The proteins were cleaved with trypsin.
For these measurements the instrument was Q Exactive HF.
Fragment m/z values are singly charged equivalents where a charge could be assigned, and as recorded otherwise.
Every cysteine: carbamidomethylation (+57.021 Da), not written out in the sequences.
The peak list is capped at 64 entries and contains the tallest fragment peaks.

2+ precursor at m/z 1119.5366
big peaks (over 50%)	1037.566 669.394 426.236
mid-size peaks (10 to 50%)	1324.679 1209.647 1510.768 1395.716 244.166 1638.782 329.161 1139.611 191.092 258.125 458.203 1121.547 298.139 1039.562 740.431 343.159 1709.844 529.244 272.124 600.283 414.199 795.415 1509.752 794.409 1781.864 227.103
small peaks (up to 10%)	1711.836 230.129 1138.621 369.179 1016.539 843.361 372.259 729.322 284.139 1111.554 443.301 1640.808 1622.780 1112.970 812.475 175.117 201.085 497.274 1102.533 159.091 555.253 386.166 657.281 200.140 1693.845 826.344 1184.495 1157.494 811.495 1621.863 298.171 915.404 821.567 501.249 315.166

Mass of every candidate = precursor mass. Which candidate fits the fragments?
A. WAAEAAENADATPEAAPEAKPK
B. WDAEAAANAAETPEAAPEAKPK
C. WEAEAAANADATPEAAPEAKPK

Answer: A

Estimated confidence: 99%
Peak assignments:
mz,ion
159.091,immonium W
200.140,AK internal
201.085,AE internal
227.103,PE internal
230.129,a2
244.166,y2
258.125,b2
272.124,AAE internal
298.139,PEA internal
329.161,b3
343.159,AAEA internal
369.179,PEAA internal
372.259,y3
386.166,AAEN internal
426.236,PEAK internal
443.301,y4
458.203,b4
501.249,a5
529.244,b5
600.283,b6
669.394,y6
729.322,b7
740.431,y7
826.344,b8-NH3
843.361,b8
1037.566,y10
1138.621,y11
1184.495,b12-NH3
1209.647,y12
1324.679,y13
1395.716,y14
1509.752,y15
1638.782,y16
1709.844,y17